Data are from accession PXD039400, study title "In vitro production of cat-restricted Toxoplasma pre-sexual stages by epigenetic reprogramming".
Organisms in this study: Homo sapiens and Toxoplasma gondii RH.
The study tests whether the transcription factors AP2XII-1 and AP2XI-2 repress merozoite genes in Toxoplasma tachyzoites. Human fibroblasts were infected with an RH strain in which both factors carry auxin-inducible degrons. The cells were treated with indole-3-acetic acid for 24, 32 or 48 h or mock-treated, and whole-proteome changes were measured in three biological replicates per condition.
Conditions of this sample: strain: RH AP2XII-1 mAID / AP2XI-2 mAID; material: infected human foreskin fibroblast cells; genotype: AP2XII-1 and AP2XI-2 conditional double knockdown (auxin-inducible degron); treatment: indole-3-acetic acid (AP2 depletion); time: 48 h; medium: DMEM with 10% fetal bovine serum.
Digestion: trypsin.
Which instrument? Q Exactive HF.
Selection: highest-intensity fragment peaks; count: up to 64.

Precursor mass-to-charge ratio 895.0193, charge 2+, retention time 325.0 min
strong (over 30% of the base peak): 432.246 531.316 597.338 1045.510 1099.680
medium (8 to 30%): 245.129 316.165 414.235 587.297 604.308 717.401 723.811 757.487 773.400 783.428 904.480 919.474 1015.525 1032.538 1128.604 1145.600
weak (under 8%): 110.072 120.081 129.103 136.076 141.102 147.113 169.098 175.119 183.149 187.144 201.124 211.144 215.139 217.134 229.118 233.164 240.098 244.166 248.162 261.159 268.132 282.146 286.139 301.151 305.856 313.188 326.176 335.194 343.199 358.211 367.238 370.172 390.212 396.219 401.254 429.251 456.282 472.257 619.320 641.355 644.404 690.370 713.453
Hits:
- APFLNFTQLLIVPSTK 99%
Formula: C86H137N19O22; Calculated monoisotopic mass: 1788.0186 Da; Mass error: +3.1 ppm; Explained intensity: 59%; Precursor neutral mass: 1788.024 Da
Peak assignments:
* 147.11 = y1
* 248.16 = y2
* 335.19 = y3
* 432.25 = y4
* 531.32 = y5
* 644.40 = y6
* 757.49 = y7
* 1099.68 = y10
* 169.10 = b2
* 316.17 = b3
* 429.25 = b4
* 690.37 = b6
* 919.47 = b8
* 129.10 = y1-H2O
* 414.24 = y4-H2O
* 773.40 = b7-H2O
* 1015.53 = b9-NH3
* 1128.60 = b10-NH3
* 141.10 = a2
* 401.25 = a4
* 217.13 = int PF-CO
* 233.16 = int FL-CO
* 245.13 = int PF
* 261.16 = int FL
* 268.13 = int PST-H2O
* 286.14 = int PST
* 343.20 = int TQL
* 358.21 = int PFL
* 456.28 = int TQLL
* 472.26 = int PFLN
* 120.08 = F immonium